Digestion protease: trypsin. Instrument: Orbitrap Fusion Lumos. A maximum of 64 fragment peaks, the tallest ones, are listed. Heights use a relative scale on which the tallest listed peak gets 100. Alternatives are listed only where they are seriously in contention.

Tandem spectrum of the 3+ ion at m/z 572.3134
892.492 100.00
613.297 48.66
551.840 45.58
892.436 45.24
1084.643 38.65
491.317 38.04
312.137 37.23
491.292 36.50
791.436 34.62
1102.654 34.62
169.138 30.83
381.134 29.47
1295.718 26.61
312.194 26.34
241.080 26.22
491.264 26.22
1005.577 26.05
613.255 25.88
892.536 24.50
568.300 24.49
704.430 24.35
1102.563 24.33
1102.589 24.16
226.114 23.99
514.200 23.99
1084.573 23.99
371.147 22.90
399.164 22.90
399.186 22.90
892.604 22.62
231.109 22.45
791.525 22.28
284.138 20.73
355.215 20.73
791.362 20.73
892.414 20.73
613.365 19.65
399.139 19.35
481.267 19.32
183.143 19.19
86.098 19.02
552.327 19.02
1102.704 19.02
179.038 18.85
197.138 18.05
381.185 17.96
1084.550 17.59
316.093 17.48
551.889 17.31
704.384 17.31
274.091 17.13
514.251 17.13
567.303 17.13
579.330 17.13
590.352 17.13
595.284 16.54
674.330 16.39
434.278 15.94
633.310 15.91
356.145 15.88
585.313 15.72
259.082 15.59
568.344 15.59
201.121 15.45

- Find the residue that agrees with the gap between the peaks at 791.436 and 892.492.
  The peaks are 101.056 apart, matching threonine (T) with residue mass 101.048.

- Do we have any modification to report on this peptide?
  The answer is no.

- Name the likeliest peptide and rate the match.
  EEASPVPLTSNVGSTVK
How sure: confident, 99%

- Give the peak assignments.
  - 434.278: y4
- 491.292: y5
- 590.352: y6
- 704.384: y7
- 791.436: y8
- 892.492: y9
- 1005.577: y10
- 1102.589: y11
- 514.200: b5
- 613.297: b6
- 1084.573: y11-H2O
- 241.080: b2-H2O
- 399.139: b4-H2O
- 595.284: b6-H2O
- 231.109: a2
- 312.194: internal PLT
- 86.098: Imm-L/I

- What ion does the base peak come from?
  mz=892.492; ion=y9; description=the last 9 residues (TSNVGSTVK), charge 1+

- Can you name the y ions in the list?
  y4, y5, y6, y7, y8, y9, y10 and y11.

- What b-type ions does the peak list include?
  b5 and b6.